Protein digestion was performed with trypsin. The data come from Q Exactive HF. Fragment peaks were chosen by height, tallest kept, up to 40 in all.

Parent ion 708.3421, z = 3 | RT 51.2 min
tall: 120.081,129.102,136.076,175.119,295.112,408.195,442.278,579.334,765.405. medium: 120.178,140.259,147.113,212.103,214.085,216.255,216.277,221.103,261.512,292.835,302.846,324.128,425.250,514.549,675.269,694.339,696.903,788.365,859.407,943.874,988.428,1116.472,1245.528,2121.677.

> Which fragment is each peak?
y1: 175.119
y4: 442.278
y5: 579.334
y7: 765.405
b5: 675.269
b6: 788.365
b7: 859.407
b8: 988.428
b10: 1245.528
y4-NH3: 425.250
internal GEH: 324.128
immonium Y: 136.076

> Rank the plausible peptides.
[Gln->pyro-Glu]-QYEDRIAEQEIGEHPLGR [99%]

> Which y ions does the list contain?
y1, y4, y5 and y7.

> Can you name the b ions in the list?
b5, b6, b7, b8 and b10.

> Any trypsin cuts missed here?
The peptide has 1, after R5.

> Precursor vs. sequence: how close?
The theoretical m/z is 708.3433, which gives an error of -1.6 ppm.